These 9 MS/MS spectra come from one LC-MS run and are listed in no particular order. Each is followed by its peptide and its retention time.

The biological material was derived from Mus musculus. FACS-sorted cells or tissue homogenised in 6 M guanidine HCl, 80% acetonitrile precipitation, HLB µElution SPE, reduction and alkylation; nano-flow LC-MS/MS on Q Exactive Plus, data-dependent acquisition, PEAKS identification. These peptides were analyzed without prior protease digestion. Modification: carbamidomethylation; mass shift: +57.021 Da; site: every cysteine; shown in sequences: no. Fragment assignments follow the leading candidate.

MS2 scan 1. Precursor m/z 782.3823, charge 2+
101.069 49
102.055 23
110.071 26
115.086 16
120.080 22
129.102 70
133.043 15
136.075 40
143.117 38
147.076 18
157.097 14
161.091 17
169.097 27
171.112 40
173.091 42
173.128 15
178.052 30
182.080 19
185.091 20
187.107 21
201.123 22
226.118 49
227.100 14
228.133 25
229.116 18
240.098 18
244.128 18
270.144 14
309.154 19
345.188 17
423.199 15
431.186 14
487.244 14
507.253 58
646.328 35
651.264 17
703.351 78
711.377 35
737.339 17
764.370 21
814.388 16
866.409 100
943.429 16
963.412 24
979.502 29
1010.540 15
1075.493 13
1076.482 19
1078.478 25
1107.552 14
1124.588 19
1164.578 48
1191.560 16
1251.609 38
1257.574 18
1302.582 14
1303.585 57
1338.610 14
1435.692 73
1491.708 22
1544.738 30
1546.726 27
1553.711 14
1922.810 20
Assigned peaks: [(182.08, "y1 +Y"), (646.33, "y6"), (703.35, "y7 +G"), (866.41, "y8 +Y"), (979.50, "y9 +I"), (1107.55, "y10 +Q"), (1164.58, "y11 +G"), (1251.61, "y12 +S"), (1435.69, "y14 +PS"), (226.12, "b3 +AGP"), (309.15, "GPGP internal"), (136.08, "imm. Y")]
Putative peptide: AGPSSGQIYGPGPRGY
Est. probability: 99%
Runners-up: none close
Elution time: 48.7 minutes

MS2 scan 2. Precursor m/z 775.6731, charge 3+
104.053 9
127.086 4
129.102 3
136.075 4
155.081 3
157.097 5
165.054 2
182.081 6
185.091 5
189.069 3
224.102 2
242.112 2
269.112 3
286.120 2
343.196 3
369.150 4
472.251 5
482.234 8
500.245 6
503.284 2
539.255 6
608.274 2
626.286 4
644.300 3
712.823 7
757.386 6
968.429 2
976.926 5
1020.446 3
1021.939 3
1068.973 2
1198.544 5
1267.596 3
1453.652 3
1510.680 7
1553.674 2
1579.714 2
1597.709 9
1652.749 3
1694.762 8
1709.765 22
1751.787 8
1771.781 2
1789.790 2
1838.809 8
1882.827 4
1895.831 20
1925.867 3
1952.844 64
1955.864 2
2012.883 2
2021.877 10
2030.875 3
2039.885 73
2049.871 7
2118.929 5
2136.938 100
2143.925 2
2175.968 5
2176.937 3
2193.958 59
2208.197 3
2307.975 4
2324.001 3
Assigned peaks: [(182.08, "y1 +Y"), (269.11, "y2 +S"), (1198.54, "y10"), (712.82, "y12²⁺ +PE"), (1553.67, "y13 +E"), (1652.75, "y14 +V"), (1709.77, "y15 +G"), (1838.81, "y16 +E"), (1895.83, "y17 +G"), (1952.84, "y18 +G"), (976.93, "y18²⁺"), (2039.89, "y19 +S"), (1020.45, "y19²⁺"), (2136.94, "y20 +P"), (1068.97, "y20²⁺"), (2193.96, "y21 +G"), (189.07, "b2 +MG"), (286.12, "b3 +P"), (1882.83, "b18"), (2143.93, "b21 +SSS"), (2021.88, "y19-H2O"), (2118.93, "y20-H2O"), (2176.94, "y21-NH3"), (127.09, "GP-CO internal"), (129.10, "GV-CO internal"), (155.08, "GP internal"), (157.10, "GV internal"), (185.09, "PS internal"), (224.10, "GPS-H2O internal"), (242.11, "GPS internal"), (104.05, "imm. M"), (136.08, "imm. Y")]
Putative peptide: MGPSGGEGVEPERREAQDSSSY
Est. probability: 99%
Runners-up: none close
Elution time: 45.6 minutes

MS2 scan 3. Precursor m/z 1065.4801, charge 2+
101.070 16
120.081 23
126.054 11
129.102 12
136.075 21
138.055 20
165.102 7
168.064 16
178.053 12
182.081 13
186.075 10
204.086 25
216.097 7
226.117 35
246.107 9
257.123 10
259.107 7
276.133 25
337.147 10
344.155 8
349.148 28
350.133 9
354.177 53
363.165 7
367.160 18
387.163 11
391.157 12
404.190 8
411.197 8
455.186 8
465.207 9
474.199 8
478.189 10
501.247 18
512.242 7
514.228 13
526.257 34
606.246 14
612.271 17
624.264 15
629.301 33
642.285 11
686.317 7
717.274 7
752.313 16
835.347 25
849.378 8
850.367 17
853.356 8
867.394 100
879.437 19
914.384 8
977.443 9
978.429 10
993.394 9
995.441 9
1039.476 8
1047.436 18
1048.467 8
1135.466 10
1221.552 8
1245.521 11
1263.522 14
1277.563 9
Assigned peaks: [(182.08, "y1 +Y"), (367.16, "y3 +QG"), (514.23, "y4 +F"), (642.29, "y5 +Q"), (867.39, "y7 +PQ"), (995.44, "y8 +Q"), (246.11, "b3 +SAS"), (624.26, "b6 +YSQ"), (752.31, "b7 +Q"), (853.36, "b8 +T"), (349.15, "y3-H2O"), (350.13, "y3-NH3"), (850.37, "y7-NH3"), (978.43, "y8-NH3"), (391.16, "b4-H2O"), (478.19, "b5-H2O"), (606.25, "b6-H2O"), (835.35, "b8-H2O"), (344.16, "SQQ internal"), (354.18, "PQQ internal"), (404.19, "QQF internal"), (411.20, "GPQQ internal"), (501.25, "PQQF internal"), (629.30, "PQQFQ internal"), (686.32, "PQQFQG internal"), (101.07, "imm. Q"), (120.08, "imm. F"), (136.08, "imm. Y")]
Putative peptide: SASYSQQTGPQQPQQFQGY
Est. probability: 99%
Runners-up: none close
Elution time: 46.0 minutes

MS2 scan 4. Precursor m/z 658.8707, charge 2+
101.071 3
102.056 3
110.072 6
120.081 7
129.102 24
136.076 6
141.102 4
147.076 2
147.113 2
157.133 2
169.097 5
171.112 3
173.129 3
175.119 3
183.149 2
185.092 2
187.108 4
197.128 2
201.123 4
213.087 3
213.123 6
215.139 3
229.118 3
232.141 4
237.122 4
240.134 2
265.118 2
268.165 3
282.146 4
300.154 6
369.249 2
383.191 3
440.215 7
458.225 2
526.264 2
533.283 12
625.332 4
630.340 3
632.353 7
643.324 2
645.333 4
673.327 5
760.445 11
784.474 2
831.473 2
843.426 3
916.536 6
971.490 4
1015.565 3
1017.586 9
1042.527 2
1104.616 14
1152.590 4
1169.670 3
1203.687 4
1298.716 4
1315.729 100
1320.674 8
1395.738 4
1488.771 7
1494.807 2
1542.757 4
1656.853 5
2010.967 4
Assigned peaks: [(533.28, "y4"), (632.35, "y5 +V"), (760.45, "y6 +K"), (916.54, "y8 +GV"), (1017.59, "y9 +T"), (1104.62, "y10 +S"), (1203.69, "y11 +V"), (213.12, "b2 +[Acetyl]-AV"), (300.15, "b3 +S"), (458.23, "b5 +TG"), (282.15, "b3-H2O"), (383.19, "b4-H2O"), (440.22, "b5-H2O"), (120.08, "imm. F")]
Putative peptide: [Acetyl]-AVSTGVKVPRNF
Est. probability: 99%
Runners-up: none close
Elution time: 58.8 minutes

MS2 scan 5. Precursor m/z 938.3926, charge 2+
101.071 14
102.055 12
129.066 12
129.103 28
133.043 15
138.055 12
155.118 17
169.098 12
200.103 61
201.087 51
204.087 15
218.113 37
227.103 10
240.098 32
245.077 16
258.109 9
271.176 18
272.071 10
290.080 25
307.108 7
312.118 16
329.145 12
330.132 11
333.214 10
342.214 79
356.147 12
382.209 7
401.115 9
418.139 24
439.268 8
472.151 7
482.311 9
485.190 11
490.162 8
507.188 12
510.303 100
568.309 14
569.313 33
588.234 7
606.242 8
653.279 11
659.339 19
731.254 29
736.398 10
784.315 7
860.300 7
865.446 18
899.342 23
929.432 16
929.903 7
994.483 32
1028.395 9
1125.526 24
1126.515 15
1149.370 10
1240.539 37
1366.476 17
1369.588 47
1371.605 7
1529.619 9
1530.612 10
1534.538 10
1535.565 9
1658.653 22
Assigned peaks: [(218.11, "y2 +QA"), (507.19, "y4 +CE"), (1366.48, "y11"), (271.18, "b3 +KAA"), (342.21, "b4 +A"), (439.27, "b5 +P"), (510.30, "b6 +A"), (736.40, "b8 +PE"), (865.45, "b9 +E"), (994.48, "b10 +E"), (1125.53, "b11 +M"), (1240.54, "b12 +D"), (1369.59, "b13 +E"), (1529.62, "b14 +C"), (1658.65, "b15 +E"), (200.10, "y2-H2O"), (201.09, "y2-NH3"), (329.15, "y3-H2O"), (330.13, "y3-NH3"), (490.16, "y4-NH3"), (482.31, "a6"), (169.10, "AP internal"), (227.10, "PE internal"), (240.10, "EQ-H2O internal"), (245.08, "DE internal"), (258.11, "EQ internal"), (272.07, "EC-H2O internal"), (290.08, "EC internal"), (356.15, "PEE internal"), (418.14, "CEQ internal"), (485.19, "PEEE internal"), (653.28, "PAPEEE internal"), (731.25, "PEEEMD internal"), (101.07, "imm. Q"), (102.06, "imm. E"), (133.04, "imm. C(cam)"), (1530.61, "b14 M+1")]
Putative peptide: KAAAPAPEEEMDECEQA
Est. probability: 99%
Runners-up: none close
Elution time: 34.2 minutes

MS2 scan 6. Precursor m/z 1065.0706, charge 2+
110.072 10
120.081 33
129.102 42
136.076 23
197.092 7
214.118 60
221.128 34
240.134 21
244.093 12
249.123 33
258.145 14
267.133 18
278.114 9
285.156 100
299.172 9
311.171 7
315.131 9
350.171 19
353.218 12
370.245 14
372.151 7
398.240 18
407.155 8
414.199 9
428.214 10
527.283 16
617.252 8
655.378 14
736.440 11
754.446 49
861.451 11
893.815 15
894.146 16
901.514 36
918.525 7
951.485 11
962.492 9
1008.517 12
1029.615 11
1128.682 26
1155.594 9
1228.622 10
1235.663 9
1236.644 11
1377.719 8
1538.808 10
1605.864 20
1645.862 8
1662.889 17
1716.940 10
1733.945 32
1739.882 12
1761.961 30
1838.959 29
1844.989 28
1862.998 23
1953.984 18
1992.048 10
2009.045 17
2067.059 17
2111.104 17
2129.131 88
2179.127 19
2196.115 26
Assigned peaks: [(267.13, "y2 +FT"), (1228.62, "y11"), (1844.99, "y16"), (214.12, "b2 +VN"), (285.16, "b3 +A"), (398.24, "b4 +I"), (527.28, "b5 +E"), (655.38, "b6 +K"), (754.45, "b7 +V"), (901.51, "b8 +F"), (1029.62, "b9 +K"), (1128.68, "b10 +V"), (1605.86, "b14"), (1662.89, "b15 +G"), (1761.96, "b16 +V"), (1863.00, "b17 +T"), (249.12, "y2-H2O"), (350.17, "y3-H2O"), (197.09, "b2-NH3"), (736.44, "b7-H2O"), (1645.86, "b15-NH3"), (1992.05, "b18-H2O"), (370.25, "a4"), (2129.13, "precursor"), (240.13, "EK-H2O internal"), (244.09, "NE internal"), (258.15, "EK internal"), (278.11, "YN internal"), (299.17, "NAI internal"), (315.13, "NEA internal"), (372.15, "NEAG internal"), (407.16, "YNE internal"), (428.21, "NAIE internal"), (120.08, "imm. F"), (136.08, "imm. Y")]
Putative peptide: VNAIEKVFKVYNEAGVTFT
Est. probability: 99%
Runners-up: none close
Elution time: 70.5 minutes

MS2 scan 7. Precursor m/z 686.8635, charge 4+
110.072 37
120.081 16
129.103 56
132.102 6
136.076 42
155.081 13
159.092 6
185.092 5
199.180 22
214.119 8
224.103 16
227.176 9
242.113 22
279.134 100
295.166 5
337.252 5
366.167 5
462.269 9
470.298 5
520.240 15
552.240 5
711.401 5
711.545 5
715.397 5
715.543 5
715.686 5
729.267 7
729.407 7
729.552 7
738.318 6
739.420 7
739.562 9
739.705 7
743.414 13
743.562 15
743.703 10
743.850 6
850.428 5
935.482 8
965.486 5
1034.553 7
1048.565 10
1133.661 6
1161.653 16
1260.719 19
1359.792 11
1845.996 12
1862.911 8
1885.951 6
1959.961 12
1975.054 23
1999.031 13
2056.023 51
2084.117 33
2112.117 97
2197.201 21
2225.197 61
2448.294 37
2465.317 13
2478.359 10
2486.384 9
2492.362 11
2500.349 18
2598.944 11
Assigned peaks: [(279.13, "y2 +PY"), (366.17, "y3 +S"), (520.24, "y5 +PG"), (227.18, "b2 +LL"), (470.30, "b4 +KD"), (1048.57, "b9"), (1161.65, "b10 +L"), (1260.72, "b11 +V"), (1359.79, "b12 +V"), (1846.00, "b16"), (1975.05, "b17 +E"), (2112.12, "b18 +H"), (2225.20, "b19 +I"), (2448.29, "b22-H2O"), (199.18, "a2"), (1133.66, "a10"), (2084.12, "a18"), (2197.20, "a19"), (155.08, "PG internal"), (185.09, "SP internal"), (224.10, "PGS-H2O internal"), (242.11, "PGS internal"), (110.07, "imm. H"), (136.08, "imm. Y"), (159.09, "imm. W")]
Putative peptide: LLKDKGEYTLVVKWGDEHIPGSPY
Est. probability: 99%
Runners-up: none close
Elution time: 67.5 minutes

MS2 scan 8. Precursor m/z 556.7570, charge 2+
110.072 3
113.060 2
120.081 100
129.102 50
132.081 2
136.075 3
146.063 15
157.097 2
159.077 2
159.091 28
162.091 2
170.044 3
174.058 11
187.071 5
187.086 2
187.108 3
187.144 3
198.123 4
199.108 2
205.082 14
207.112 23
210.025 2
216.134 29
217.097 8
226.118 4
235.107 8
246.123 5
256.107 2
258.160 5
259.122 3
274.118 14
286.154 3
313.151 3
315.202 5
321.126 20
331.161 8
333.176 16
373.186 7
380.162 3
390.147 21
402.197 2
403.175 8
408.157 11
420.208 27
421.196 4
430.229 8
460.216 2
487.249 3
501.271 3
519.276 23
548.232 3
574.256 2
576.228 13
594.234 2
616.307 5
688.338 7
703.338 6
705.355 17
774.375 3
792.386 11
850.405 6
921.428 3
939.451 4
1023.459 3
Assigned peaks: [(205.08, "y2 +DA"), (333.18, "y3 +K"), (420.21, "y4 +S"), (519.28, "y5 +V"), (705.36, "y6 +W"), (792.39, "y7 +S"), (939.45, "y8 +F"), (174.06, "b1 +[Acetyl]-M"), (321.13, "b2 +F"), (408.16, "b3 +S"), (594.23, "b4 +W"), (1023.46, "b8"), (187.07, "y2-H2O"), (402.20, "y4-H2O"), (501.27, "y5-H2O"), (774.38, "y7-H2O"), (390.15, "b3-H2O"), (576.23, "b4-H2O"), (146.06, "a1"), (380.16, "a3"), (187.11, "VS internal"), (198.12, "SK-H2O internal"), (207.11, "FS-CO internal"), (216.13, "SK internal"), (217.10, "FS-H2O internal"), (235.11, "FS internal"), (246.12, "SW-CO internal"), (256.11, "SW-H2O internal"), (258.16, "WV-CO internal"), (274.12, "SW internal"), (286.15, "WV internal"), (313.15, "SKD-H2O internal"), (315.20, "VSK internal"), (331.16, "SKD internal"), (373.19, "SWV internal"), (430.23, "VSKD internal"), (460.22, "SWVS internal"), (120.08, "imm. F"), (159.09, "imm. W")]
Putative peptide: [Acetyl]-MFSWVSKDA
Est. probability: 99%
Runners-up: none close
Elution time: 74.9 minutes

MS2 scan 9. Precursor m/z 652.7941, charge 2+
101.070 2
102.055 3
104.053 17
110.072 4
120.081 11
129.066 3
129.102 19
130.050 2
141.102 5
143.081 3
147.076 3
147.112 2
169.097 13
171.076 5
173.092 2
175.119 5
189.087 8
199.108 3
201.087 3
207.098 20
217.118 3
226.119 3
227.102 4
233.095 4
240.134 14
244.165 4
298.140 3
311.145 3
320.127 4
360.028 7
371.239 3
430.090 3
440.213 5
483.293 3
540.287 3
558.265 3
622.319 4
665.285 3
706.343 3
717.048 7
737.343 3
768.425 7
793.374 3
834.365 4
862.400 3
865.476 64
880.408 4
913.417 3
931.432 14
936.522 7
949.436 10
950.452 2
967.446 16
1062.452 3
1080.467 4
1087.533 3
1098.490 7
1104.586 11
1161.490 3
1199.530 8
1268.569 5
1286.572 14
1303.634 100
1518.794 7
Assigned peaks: [(207.10, "y2 +TS"), (129.07, "b2 +AG"), (706.34, "b8"), (793.37, "b9 +S"), (880.41, "b10 +S"), (967.45, "b11 +S"), (1098.49, "b12 +M"), (1199.53, "b13 +T"), (189.09, "y2-H2O"), (320.13, "y3-H2O"), (862.40, "b10-H2O"), (949.44, "b11-H2O"), (1080.47, "b12-H2O"), (101.07, "a2"), (104.05, "imm. M"), (120.08, "imm. F")]
Putative peptide: AGFGTKGSSSSMTS
Est. probability: 99%
Runners-up: none close
Another precursor seems to contribute: AEPAAPPSTPAAPK/2 at m/z 652.84, with y1 147.11, b2 201.09, y2 244.17, b3 298.14, b5 440.21, y5 483.29, y8 768.43, y9 865.48
Elution time: 35.8 minutes